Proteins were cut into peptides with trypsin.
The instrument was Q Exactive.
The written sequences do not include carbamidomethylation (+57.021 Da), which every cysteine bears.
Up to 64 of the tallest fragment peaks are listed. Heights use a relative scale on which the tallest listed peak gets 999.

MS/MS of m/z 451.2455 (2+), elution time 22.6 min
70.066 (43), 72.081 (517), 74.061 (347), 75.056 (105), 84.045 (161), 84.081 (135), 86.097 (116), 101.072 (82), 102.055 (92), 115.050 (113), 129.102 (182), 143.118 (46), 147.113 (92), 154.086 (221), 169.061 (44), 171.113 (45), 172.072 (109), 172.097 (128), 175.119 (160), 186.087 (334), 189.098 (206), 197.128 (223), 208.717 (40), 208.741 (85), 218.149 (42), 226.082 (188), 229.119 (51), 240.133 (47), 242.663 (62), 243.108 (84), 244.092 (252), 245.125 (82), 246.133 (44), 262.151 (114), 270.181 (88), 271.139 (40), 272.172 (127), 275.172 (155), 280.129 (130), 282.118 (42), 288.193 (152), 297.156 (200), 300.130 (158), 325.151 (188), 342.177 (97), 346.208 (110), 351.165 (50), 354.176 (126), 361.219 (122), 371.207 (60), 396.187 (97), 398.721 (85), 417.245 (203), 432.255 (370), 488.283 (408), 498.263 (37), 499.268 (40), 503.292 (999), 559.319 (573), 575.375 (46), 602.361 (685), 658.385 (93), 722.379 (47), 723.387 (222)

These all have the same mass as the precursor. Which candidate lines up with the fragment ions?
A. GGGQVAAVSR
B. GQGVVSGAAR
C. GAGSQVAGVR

GGGQVAAVSR, candidate A. The number of matched b and y ions is 9 for A, 4 for B and 2 for C.

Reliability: 99%
Labelled peaks: 72.08 [immonium V], 84.05 [immonium Q-NH3], 101.07 [immonium Q], 115.05 [b2], 172.07 [b3], 175.12 [y1], 243.11 [int(GGQ)], 245.13 [y2-NH3], 262.15 [y2], 282.12 [b4-H2O], 300.13 [b4], 342.18 [int(GGQV)], 361.22 [y3], 432.26 [y4], 503.29 [y5], 602.36 [y6]